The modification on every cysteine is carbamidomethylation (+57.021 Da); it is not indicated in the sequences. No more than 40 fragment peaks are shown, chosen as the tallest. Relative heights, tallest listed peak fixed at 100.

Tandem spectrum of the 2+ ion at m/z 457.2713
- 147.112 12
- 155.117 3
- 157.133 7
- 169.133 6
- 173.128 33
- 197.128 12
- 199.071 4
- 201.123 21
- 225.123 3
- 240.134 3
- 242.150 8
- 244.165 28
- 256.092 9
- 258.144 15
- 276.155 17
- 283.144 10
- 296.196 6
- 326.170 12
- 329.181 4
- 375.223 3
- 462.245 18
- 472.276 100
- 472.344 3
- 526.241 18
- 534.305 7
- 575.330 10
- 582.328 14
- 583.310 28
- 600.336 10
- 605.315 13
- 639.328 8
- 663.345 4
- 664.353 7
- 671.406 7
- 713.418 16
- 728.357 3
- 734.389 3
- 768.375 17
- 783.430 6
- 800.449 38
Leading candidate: LSIQPVEK
P(correct): 99%
Calculated monoisotopic mass: 912.5280 Da
Mass error: +0.0 ppm
Intensity explained: 67%
Backbone bonds with an ion: 7 of 7
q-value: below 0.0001
Protein match: EVE domain-containing protein (B9G79_12240, A0A1Z3N9Y1)
Position in protein: 133-140
Fragment annotation: 147.112 y1+ | 169.133 int(PV-CO) | 173.128 a2+ | 197.128 int(PV) | 201.123 b2+ | 242.150 int(IQ) | 258.144 y2-H2O+ | 276.155 y2+ | 296.196 b3-H2O+ | 326.170 int(PVE) | 329.181 int(SIQ) | 375.223 y3+ | 472.276 y4+ | 582.328 y5-H2O+ | 583.310 y5-NH3+ | 600.336 y5+ | 713.418 y6+ | 783.430 y7-NH3+ | 800.449 y7+

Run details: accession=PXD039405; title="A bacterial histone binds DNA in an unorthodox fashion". Sample details: organism: Bdellovibrio bacteriovorus; material: cells; extract: whole cell extract; method: Q Exactive, HCD, 120 min gradient. Protein digestion was performed with trypsin. The peptide ions were fragmented by HCD.